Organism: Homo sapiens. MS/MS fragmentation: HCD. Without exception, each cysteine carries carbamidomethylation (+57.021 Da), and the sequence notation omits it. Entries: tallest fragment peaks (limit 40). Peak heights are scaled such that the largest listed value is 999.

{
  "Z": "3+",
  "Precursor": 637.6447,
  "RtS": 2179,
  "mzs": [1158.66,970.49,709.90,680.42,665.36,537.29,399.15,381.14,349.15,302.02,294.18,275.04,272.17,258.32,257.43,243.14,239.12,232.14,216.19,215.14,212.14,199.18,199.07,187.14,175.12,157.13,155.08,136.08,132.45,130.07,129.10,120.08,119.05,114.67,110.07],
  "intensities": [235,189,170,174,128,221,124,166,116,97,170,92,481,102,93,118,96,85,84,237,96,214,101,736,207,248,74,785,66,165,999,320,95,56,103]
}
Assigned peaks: {"y1 +R": 175.12, "y2 +P": 272.17, "y4 +QH": 537.29, "y5 +Q": 665.36, "y8 +SAF": 970.49, "a2": 129.10, "int. NHM[Oxidation]": 399.15, "H immonium": 110.07, "F immonium": 120.08}
Rank 1: GVNHM[Oxidation]WTVSAFQQHPR
Confidence: probable
Monoisotopic mass: 1909.9006 Da
Matched intensity: 37%
Precursor neutral mass: 1909.912 Da
Order taken from the database: G1-V8, S9-F11, Q13-H14